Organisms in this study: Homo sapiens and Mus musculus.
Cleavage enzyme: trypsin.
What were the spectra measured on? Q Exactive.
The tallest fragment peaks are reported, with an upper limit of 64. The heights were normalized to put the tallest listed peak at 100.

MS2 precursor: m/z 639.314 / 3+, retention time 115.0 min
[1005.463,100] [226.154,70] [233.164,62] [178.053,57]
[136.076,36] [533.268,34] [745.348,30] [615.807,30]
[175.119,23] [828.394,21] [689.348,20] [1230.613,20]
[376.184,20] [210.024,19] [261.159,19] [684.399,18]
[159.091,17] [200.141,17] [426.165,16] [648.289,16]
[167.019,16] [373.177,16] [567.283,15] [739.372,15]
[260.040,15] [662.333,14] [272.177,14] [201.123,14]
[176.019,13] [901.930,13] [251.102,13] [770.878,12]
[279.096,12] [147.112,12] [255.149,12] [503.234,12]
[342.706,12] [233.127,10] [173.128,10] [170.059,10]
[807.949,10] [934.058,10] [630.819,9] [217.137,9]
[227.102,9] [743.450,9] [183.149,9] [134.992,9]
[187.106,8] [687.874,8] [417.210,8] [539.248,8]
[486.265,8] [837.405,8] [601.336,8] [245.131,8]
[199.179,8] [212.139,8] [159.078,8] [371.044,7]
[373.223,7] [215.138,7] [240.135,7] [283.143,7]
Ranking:
  LFDYFPKPYPN[Deamidated]SEAAR [0.99]
PTMs: deamidation on N11; Matched intensity: 57%; Backbone bonds with an ion: 11 of 15; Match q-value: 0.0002; From protein: Cytochrome c1, heme protein, mitochondrial (CYC1, P08574); Organism: Homo sapiens; Neutral mass: 1914.920 Da
Ion assignments: 136.08: imm. Y, 175.12: y1, 226.15: PK internal, 233.16: a2, 251.10: DY-CO internal, 261.16: b2, 279.10: DY internal, 373.18: y7++, 373.22: FPK internal, 376.18: b3, 426.17: FDY internal, 503.23: y9++, 533.27: y5, 539.25: b4, 567.28: y10++, 615.81: y11++, 648.29: y6, 689.35: y12++, 745.35: y7, 770.88: y13++, 828.39: y14++, 901.93: y15++, 1005.46: y9, 1230.61: y11